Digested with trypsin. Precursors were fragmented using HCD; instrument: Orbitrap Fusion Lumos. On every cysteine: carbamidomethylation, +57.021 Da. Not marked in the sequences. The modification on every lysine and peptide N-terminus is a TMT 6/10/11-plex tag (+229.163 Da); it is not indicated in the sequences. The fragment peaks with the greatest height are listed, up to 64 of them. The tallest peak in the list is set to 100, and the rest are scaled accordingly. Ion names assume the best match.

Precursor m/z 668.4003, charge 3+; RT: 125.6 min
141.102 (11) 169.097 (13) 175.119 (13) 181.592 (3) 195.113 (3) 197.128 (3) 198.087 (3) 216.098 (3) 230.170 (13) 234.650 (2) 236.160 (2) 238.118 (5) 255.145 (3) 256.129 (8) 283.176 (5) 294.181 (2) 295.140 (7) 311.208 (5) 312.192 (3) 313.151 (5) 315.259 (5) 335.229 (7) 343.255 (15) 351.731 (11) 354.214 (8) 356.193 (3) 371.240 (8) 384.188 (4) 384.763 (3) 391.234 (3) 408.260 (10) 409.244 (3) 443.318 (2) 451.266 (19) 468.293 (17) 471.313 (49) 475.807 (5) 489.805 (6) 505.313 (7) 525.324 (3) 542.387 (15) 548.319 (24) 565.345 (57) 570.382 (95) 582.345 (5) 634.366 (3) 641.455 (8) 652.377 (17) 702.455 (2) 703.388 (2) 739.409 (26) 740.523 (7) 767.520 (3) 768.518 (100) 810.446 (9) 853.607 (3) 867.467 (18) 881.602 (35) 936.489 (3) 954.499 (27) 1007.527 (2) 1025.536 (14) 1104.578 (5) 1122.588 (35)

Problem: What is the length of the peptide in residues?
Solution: Number of residues: 18.

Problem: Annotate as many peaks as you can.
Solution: 175.119 (y_1); 371.240 (y_3); 468.293 (y_4); 234.650 (y_4++); 565.345 (y_5); 283.176 (y_5++); 652.377 (y_6); 739.409 (y_7); 810.446 (y_8); 867.467 (y_9); 954.499 (y_10); 1025.536 (y_11); 1122.588 (y_12); 343.255 (b_1); 471.313 (b_2); 570.382 (b_3); 768.518 (b_5); 881.602 (b_6); 354.214 (y_3-NH3); 451.266 (y_4-NH3); 548.319 (y_5-NH3); 634.366 (y_6-H2O); 936.489 (y_10-H2O); 1007.527 (y_11-H2O); 1104.578 (y_12-H2O); 315.259 (a_1); 443.318 (a_2); 542.387 (a_3); 740.523 (a_5); 853.607 (a_6); 141.102 (int PA-CO); 169.097 (int PA); 195.113 (int PP); 197.128 (int PV); 198.087 (int ASG-H2O); 216.098 (int ASG); 238.118 (int PAS-H2O); 256.129 (int PAS); 294.181 (int PPV); 313.151 (int PASG); 384.188 (int PASGA); 391.234 (int PPPV); 230.170 (tag ion)

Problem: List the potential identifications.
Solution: IQVVVLPASGASSPPPVR
Reliability: very strong

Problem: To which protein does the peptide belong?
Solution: Basement membrane-specific heparan sulfate proteoglycan core protein (A0A481BCW8), residues 2042 to 2059; number of other genes with the same peptide: 11.

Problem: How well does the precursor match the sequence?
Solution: Calc. m/z 668.3999, error +0.6 ppm.